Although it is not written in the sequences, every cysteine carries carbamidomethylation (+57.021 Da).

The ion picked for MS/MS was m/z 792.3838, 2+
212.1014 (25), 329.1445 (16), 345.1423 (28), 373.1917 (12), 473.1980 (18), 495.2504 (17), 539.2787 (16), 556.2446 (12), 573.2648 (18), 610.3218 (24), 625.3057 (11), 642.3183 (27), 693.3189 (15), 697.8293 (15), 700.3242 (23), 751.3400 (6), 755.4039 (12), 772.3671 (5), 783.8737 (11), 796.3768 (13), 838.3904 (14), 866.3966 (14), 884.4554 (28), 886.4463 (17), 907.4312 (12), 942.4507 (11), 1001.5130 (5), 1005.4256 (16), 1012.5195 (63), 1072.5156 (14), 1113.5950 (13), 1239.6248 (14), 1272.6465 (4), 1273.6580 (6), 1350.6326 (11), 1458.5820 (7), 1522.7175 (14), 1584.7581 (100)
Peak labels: 495.2504 = y4, 642.3183 = y5 +F, 755.4039 = y6 +I, 884.4554 = y7 +E, 1012.5195 = y8 +Q, 1239.6248 = y10 +QV, 345.1423 = b4, 473.1980 = b5 +Q, 700.3242 = b7 +VQ, 942.4507 = b9 +EI, 625.3057 = y5-NH3, 697.8293 = y12-NH3++, 212.1014 = b3-H2O, 1072.5156 = b10-NH3, 783.8737 = parent-NH3++
Call: ATGDQVQEIFNYAK
Estimated probability: 0.99
Not ruled out: none found
Mods: none
Elemental formula: C70H106N18O24
Calculated monoisotopic mass: 1582.7627 Da
Mass error: -6.1 ppm
Intensity explained: 46%
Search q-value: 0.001
Measured neutral mass: 1582.753 Da
Residues whose order the peaks leave open: A1-D4, N11-K14

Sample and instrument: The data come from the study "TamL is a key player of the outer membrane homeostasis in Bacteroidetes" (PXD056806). The sample was sourced from Flavobacterium johnsoniae. Experimental condition: medium: CYE medium. Protease used: trypsin. Spectra from timsTOF Pro.